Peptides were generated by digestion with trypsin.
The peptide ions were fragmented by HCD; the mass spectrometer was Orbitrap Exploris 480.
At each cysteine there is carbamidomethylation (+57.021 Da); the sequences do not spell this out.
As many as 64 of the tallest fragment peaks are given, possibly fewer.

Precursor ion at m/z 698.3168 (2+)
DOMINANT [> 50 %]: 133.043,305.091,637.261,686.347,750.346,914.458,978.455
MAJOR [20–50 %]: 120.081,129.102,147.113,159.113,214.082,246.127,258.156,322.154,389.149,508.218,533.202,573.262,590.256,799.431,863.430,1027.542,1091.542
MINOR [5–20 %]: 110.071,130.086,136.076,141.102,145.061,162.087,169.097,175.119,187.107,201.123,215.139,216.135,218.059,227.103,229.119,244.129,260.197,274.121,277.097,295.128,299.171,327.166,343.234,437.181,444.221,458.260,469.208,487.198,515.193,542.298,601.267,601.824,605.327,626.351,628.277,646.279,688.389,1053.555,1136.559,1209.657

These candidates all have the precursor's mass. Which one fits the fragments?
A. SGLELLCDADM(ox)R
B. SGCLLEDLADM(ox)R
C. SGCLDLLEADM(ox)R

Selected: C, SGCLDLLEADM(ox)R. Series b and y, matched ions: 5 for A, 8 for B and 13 for C.

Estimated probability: 0.99
Fragment annotation:
y1: 175.119
y2: 322.154
y3: 437.181
y4: 508.218
y5: 637.261
y6: 750.346
y7: 863.430
y8: 978.455
y9: 1091.542
b2: 145.061
b3: 305.091
b5: 533.202
b6: 646.279
y2-CH4SO: 258.156
y4-CH4SO: 444.221
y5-CH4SO: 573.262
y6-CH4SO: 686.347
y7-CH4SO: 799.431
y8-CH4SO: 914.458
y9-CH4SO: 1027.542
b5-H2O: 515.193
b6-H2O: 628.277
a3: 277.097
int(CLD): 389.149
imm. C(cam): 133.043